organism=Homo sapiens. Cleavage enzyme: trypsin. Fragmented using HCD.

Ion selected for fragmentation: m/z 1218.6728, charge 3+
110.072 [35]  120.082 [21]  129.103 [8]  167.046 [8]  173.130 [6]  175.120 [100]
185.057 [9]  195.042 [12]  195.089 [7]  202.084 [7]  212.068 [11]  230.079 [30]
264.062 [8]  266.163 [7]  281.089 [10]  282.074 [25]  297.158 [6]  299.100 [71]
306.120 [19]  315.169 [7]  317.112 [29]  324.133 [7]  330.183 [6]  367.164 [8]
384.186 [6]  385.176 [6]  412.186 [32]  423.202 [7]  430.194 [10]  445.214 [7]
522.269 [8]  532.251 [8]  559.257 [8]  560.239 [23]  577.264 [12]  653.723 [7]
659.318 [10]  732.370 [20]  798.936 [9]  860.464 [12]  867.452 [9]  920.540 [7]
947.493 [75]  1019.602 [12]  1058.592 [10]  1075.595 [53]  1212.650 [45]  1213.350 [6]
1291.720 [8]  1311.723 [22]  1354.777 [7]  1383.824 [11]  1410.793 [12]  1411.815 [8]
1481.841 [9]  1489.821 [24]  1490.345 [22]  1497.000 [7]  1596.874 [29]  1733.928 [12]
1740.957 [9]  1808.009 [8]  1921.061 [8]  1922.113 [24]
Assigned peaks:
m/z 175.120: y1+
m/z 732.370: y6+
m/z 860.464: y7+
m/z 947.493: y8+
m/z 1075.595: y9+
m/z 1212.650: y10+
m/z 1311.723: y11+
m/z 1410.793: y12+
m/z 1596.874: y14+
m/z 798.936: y14++
m/z 1733.928: y15+
m/z 867.452: y15++
m/z 230.079: b2+
m/z 317.112: b3+
m/z 430.194: b4+
m/z 577.264: b5+
m/z 1808.009: b17+
m/z 212.068: b2-H2O+
m/z 299.100: b3-H2O+
m/z 412.186: b4-H2O+
m/z 559.257: b5-H2O+
m/z 560.239: b5-NH3+
m/z 659.318: b6-NH3+
m/z 202.084: a2+
m/z 195.089: internal-HG
m/z 266.163: internal-HK
m/z 297.158: internal-NSL-H2O
m/z 306.120: internal-HGE-H2O
m/z 315.169: internal-NSL
m/z 324.133: internal-HGE
m/z 423.202: internal-HGEV
m/z 110.072: imm. H
m/z 120.082: imm. F
Leading candidate: DNSLFVPTPVQRGALVLIHGEVVHKSKQNLSDR (very strong)
PTMs: none; Molecular formula: C161H265N49O48; Explained intensity: 71%; Bonds covered: 15 of 32; Species: Homo sapiens; Observed mass: 3652.997 Da; Order not shown by the fragments: D1-N2, V6-L17, G20-E21, Q28-D32